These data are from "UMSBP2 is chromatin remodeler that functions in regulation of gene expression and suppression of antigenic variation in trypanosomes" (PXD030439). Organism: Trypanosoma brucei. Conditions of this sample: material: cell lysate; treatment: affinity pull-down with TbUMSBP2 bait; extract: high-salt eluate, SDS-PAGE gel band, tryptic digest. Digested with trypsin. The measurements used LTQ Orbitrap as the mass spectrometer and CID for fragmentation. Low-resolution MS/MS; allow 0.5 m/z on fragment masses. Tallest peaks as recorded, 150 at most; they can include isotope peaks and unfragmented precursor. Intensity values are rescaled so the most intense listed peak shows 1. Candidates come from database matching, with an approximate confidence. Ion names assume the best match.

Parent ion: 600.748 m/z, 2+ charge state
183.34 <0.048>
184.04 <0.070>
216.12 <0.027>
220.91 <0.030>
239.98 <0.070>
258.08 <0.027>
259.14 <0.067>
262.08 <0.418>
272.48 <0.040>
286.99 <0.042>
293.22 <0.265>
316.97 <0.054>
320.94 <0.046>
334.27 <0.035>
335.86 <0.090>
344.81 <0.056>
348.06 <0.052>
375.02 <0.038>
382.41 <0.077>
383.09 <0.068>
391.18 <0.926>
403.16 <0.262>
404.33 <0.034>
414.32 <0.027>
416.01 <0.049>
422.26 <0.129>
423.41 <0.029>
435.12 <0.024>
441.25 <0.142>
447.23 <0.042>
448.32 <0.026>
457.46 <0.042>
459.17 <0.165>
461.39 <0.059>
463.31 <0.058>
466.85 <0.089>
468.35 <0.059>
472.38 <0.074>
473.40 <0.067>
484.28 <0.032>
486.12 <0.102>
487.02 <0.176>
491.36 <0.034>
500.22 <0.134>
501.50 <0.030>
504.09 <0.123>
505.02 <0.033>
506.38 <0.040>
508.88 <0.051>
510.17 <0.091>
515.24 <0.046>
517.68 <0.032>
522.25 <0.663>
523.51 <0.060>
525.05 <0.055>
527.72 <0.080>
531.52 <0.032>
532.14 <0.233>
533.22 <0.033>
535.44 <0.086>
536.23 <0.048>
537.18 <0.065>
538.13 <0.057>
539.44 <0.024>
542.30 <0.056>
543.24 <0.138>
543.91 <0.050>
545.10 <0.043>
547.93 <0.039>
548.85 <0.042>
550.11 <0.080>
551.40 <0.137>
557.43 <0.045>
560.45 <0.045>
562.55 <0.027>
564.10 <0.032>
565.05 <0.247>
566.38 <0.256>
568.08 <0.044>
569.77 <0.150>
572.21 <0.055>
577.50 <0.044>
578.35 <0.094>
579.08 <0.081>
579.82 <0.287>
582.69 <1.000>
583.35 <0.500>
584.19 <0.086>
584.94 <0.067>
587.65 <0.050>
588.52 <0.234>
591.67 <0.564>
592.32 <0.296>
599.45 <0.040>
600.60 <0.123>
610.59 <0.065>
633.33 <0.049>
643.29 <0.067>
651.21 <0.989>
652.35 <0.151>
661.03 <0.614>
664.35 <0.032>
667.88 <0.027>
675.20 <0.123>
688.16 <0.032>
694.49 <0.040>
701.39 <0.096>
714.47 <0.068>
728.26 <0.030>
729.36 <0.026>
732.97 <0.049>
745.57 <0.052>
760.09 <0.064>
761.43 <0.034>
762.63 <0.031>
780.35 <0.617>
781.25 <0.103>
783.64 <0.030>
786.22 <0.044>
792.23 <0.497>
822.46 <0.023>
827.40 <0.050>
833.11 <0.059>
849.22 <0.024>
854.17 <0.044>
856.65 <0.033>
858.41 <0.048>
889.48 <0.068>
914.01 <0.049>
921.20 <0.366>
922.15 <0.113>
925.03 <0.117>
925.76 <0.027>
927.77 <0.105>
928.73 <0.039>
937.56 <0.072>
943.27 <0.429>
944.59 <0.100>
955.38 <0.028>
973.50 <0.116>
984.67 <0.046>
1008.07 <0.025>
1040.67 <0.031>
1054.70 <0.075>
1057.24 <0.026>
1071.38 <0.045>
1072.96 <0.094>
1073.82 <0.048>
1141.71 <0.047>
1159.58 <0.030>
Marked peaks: 262.08 y2 +SR; 391.18 y3 +E; 522.25 y4 +M; 651.21 y5 +E; 780.35 y6 +E; 943.27 y7 +Y; 1071.38 y8 +Q; 258.08 b2 +EQ; 550.11 b4 +YE; 239.98 b2-H2O; 403.16 b3-H2O; 532.14 b4-H2O; 792.23 b6-H2O; 921.20 b7-H2O; 591.67 precursor-H2O 2+; 404.33 b3-H2O isotope; 652.35 y5 isotope; 781.25 y6 isotope; 922.15 b7-H2O isotope
Candidate sequences:
1) EQYEEMESR, confident, 99%
Mods: none; Formula: C48H73N13O21S; Matched intensity: 38%; Measured neutral mass: 1199.481 Da; Order not shown by the fragments: S8-R9